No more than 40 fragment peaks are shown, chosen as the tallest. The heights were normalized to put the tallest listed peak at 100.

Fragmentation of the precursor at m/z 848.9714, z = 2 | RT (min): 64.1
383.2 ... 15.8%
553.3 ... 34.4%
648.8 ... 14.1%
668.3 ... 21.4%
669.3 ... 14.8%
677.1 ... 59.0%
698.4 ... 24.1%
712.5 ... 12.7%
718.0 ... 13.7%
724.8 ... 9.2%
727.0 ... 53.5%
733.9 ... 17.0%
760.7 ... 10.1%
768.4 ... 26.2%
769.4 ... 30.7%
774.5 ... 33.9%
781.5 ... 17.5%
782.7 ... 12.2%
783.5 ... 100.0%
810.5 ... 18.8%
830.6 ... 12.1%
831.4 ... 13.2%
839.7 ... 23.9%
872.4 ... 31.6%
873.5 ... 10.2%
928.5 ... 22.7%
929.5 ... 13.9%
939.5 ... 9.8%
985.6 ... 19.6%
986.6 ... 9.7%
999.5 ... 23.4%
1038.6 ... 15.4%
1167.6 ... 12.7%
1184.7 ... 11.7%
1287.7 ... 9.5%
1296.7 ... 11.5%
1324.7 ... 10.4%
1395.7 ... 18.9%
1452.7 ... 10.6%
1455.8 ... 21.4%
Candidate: KLPGVESVEVEEVGLI, probability 99%
Elemental formula: C76H129N17O26
Precursor mass error: -0.7 ppm
Intensity explained: 38%
Bond coverage: 9 of 15
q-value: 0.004
Precursor neutral mass: 1695.928 Da
Peak identities: 383.2 (y4-H2O) | 698.4 (b13^2) | 727.0 (b14^2) | 783.5 (b15^2) | 810.5 (b8) | 939.5 (b9) | 1038.6 (b10) | 1167.6 (b11) | 1184.7 (y11-H2O) | 1296.7 (b12) | 1395.7 (b13) | 1452.7 (b14) | 1455.8 (y14)

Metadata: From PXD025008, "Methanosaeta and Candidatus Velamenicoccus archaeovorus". The proteins were cleaved with trypsin. Instrument used: LTQ Orbitrap Velos. Fragmentation used: CID. MS2 resolution: low (0.5 m/z tolerance).